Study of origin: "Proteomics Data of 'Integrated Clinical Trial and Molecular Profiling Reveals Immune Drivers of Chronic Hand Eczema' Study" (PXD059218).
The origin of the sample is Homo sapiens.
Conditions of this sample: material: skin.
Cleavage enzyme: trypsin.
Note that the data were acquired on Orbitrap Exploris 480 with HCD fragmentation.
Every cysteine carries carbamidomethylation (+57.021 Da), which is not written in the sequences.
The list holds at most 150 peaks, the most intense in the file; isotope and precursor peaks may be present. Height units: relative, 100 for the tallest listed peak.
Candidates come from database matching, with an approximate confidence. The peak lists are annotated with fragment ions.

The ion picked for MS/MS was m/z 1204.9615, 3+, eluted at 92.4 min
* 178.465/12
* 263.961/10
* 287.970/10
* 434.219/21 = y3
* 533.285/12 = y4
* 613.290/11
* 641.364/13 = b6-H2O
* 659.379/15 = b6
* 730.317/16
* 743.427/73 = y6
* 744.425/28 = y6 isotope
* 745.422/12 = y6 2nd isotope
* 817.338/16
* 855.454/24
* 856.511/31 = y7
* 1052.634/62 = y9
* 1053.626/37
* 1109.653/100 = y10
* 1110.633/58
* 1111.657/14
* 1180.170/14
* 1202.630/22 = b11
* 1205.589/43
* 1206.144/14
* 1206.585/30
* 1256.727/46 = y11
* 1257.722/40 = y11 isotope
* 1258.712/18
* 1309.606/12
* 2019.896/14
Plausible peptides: {"YIAPTILTDVDPQSPVM(+15.99)QEEIFGPVLPIVCVR": 0.90}
Mods: oxidation on M17; Formula: C164H262N38O49S2; Calculated mass: 3611.8619 Da; Precursor error: +0.2 ppm; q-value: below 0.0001